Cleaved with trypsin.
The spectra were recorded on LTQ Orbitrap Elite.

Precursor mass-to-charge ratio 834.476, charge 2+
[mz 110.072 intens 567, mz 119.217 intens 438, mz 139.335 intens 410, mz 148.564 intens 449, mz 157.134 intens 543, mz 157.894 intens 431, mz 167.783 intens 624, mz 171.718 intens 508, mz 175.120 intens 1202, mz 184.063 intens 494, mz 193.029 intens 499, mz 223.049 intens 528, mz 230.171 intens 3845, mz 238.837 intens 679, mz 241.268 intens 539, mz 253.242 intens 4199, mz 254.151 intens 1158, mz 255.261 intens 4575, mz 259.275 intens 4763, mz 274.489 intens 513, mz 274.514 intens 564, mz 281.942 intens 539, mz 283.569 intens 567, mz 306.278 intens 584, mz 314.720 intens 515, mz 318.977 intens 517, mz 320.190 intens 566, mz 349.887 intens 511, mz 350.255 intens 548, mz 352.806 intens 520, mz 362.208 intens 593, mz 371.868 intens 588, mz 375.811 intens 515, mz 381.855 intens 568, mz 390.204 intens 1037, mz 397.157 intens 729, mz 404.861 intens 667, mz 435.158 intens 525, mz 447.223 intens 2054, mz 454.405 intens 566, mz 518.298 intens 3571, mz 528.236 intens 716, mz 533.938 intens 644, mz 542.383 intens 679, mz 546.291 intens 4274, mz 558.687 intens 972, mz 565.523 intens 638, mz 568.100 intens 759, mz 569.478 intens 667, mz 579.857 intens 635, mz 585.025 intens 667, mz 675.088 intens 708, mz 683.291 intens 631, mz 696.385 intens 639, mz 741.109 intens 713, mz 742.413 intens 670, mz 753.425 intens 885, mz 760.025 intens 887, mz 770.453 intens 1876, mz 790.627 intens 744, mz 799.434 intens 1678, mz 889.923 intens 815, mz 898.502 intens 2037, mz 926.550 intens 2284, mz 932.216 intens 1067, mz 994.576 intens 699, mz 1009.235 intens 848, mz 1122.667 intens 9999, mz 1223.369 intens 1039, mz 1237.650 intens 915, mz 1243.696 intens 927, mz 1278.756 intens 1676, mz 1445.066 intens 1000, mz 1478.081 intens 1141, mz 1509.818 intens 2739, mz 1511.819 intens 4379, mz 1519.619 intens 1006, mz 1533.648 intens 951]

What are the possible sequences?
1. [+229.1629]-C[+57.0215]GVPVGVPALTVNR (0.99)

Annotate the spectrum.
175.120 y1, 230.171 intact tag, 254.151 int. GVP, 362.208 a1, 390.204 b1, 447.223 b2, 518.298 a3, 546.291 b3, 742.413 b5, 753.425 y7-NH3, 770.453 y7, 799.434 b6, 898.502 b7, 926.550 y9, 1122.667 y11, 1278.756 y13